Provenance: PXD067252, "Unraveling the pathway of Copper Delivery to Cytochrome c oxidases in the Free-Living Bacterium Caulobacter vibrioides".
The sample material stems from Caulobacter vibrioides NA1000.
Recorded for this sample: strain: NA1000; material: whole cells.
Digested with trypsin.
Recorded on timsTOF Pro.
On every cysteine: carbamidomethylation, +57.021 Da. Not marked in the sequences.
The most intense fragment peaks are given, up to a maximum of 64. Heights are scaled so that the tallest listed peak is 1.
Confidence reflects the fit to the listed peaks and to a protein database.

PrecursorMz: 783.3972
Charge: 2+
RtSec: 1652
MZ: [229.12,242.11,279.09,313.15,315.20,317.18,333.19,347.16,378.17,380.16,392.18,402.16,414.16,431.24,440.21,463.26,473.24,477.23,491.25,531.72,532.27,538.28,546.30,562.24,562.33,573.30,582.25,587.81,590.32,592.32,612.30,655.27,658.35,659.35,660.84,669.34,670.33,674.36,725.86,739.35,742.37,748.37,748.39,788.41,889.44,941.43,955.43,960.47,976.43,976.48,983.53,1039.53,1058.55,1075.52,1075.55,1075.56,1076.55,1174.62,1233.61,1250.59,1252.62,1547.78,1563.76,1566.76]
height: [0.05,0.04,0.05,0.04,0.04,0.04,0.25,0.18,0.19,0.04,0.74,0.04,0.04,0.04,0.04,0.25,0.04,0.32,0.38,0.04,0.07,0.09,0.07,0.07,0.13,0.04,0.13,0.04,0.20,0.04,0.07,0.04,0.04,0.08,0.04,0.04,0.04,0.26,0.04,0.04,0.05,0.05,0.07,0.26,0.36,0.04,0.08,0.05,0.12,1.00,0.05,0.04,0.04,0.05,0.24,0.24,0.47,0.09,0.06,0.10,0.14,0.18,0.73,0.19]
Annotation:
- 229.12: b2
- 333.19: y3
- 378.17: internal DYV
- 392.18: b3
- 463.26: a4
- 473.24: b4-H2O
- 477.23: internal DYVV
- 491.25: b4
- 538.28: y10²⁺
- 546.30: y5
- 587.81: y11²⁺
- 590.32: b5
- 659.35: b6-H2O
- 660.84: y12-NH3²⁺
- 669.34: y12²⁺
- 674.36: y6
- 788.41: y7
- 889.44: y8
- 976.48: y9
- 1075.55: y10
- 1174.62: y11
- 1233.61: b11
Ranking: {"IDYVVSTNQNVASR": "firm, 99%"}
Formula: C66H108N20O24; Theoretical neutral mass: 1564.7845 Da; Error: -3.0 ppm; Matched intensity: 55%; From protein: TonB-dependent receptor (CCNA_02910, A0A0H3CBS1); Location: 792-805; Taxon: Caulobacter vibrioides; Observed mass: 1564.780 Da